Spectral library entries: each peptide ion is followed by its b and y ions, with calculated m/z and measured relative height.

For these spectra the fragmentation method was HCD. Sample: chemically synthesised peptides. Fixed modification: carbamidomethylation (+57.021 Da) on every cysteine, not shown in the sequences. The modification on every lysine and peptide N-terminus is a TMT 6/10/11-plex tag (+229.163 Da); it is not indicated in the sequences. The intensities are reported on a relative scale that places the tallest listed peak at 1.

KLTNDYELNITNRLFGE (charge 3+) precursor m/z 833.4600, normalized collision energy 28
[148.060,0.02] [y1]; [205.082,0.05] [y2]; [294.218,0.03] [b1^2+]; [350.760,0.03] [b2^2+]; [352.150,0.05] [y3]; [401.284,0.09] [b3^2+]; [458.305,0.08] [b4^2+]; [465.234,0.02] [y4]; [515.818,1.00] [b5^2+]; [532.280,0.01] [y9^2+];
[587.428,0.01] [b1]; [597.350,0.20] [b6^2+]; [621.336,0.03] [y5]; [661.871,0.68] [b7^2+]; [718.414,0.41] [b8^2+]; [735.378,0.08] [y6]; [775.435,0.53] [b9^2+]; [831.977,0.30] [b10^2+]; [836.426,0.32] [y7]; [882.501,0.08] [b11^2+];
[949.510,0.11] [y8]; [1017.573,0.03] [b13^2+]; [1030.630,0.02] [b5]; [1063.553,0.20] [y9]; [1074.115,0.07] [b14^2+]; [1147.649,0.04] [b15^2+]; [1176.637,0.16] [y10]; [1305.680,0.05] [y11]; [1322.736,0.03] [b7]; [1468.743,0.12] [y12]

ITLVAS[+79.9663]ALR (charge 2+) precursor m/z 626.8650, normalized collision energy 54
[175.119,1.00] [y1]; [343.254,0.56] [b1]; [359.240,0.07] [y3]; [444.302,0.83] [b2]; [557.386,0.62] [b3]; [656.454,0.18] [b4]; [727.492,0.02] [b5]

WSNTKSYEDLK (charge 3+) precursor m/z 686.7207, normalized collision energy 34
[376.276,0.29] [y1]; [416.250,0.29] [b1]; [489.360,0.95] [y2]; [503.282,0.09] [b2]; [538.319,0.24] [b5^2+]; [581.835,0.19] [b6^2+]; [604.387,0.17] [y3]; [617.324,0.09] [b3]; [663.366,0.17] [b7^2+]; [670.895,0.10] [y7^2+];
[718.372,0.05] [b4]; [721.419,0.12] [y8^2+]; [727.888,0.21] [b8^2+]; [733.429,0.16] [y4]; [778.440,0.12] [y9^2+]; [785.401,1.00] [b9^2+]; [821.956,0.45] [y10^2+]; [841.943,0.10] [b10^2+]; [896.493,0.10] [y5]; [983.525,0.16] [y6]

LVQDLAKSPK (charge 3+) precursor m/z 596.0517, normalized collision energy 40
[343.254,0.90] [b1]; [376.276,0.46] [y1]; [442.323,0.41] [b2]; [459.313,0.13] [y4^2+]; [473.328,0.97] [y2]; [494.831,0.20] [y5^2+]; [551.373,0.72] [y6^2+]; [560.361,0.54] [y3]; [570.381,0.23] [b3]; [608.887,0.16] [y7^2+];
[613.897,0.25] [b7^2+]; [657.413,0.21] [b8^2+]; [672.916,0.26] [y8^2+]; [685.408,1.00] [b4]; [722.450,0.31] [y9^2+]; [798.492,0.23] [b5]; [869.529,0.26] [b6]; [917.618,0.11] [y4]; [988.656,0.11] [y5]; [1101.740,0.03] [y6];
[1216.767,0.07] [y7]